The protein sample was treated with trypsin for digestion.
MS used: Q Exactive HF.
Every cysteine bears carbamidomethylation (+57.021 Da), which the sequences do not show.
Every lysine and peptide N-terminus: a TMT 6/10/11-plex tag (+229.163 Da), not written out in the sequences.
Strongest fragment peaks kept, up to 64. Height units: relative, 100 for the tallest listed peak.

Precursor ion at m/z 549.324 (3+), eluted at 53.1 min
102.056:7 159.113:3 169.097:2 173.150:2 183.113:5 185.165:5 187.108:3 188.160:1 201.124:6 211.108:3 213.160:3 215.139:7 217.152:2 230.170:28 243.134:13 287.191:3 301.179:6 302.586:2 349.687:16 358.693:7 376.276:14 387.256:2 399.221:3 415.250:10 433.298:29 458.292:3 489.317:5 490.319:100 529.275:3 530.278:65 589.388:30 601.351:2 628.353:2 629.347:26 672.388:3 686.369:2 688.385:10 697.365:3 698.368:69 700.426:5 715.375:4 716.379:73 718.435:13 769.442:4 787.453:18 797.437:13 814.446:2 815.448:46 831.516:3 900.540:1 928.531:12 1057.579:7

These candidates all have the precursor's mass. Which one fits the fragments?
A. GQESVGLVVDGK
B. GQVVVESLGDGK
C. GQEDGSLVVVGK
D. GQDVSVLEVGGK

(D)

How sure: 99%
Annotated peaks: 490.319 (y3), 716.379 (b5), 698.368 (b5-18), 530.278 (b3), 815.448 (b6), 589.388 (y4), 433.298 (y2), 230.170 (cleaved tag), 629.347 (b4), 787.453 (a6), 376.276 (y1), 797.437 (b6-18), 718.435 (y5), 243.134 (int LE), 928.531 (b7), 688.385 (a5), 415.250 (b2), 215.139 (int LE-28), 102.056 (imm E), 1057.579 (b8), 700.426 (y5-18), 185.165 (int VL-28), 159.113 (int VS-28), 831.516 (y6), 187.108 (int VS), 287.191 (b1), 213.160 (int VL), 169.097 (int VS-18), 387.256 (a2), 217.152 (y2(2+)), 601.351 (a4), 900.540 (a7)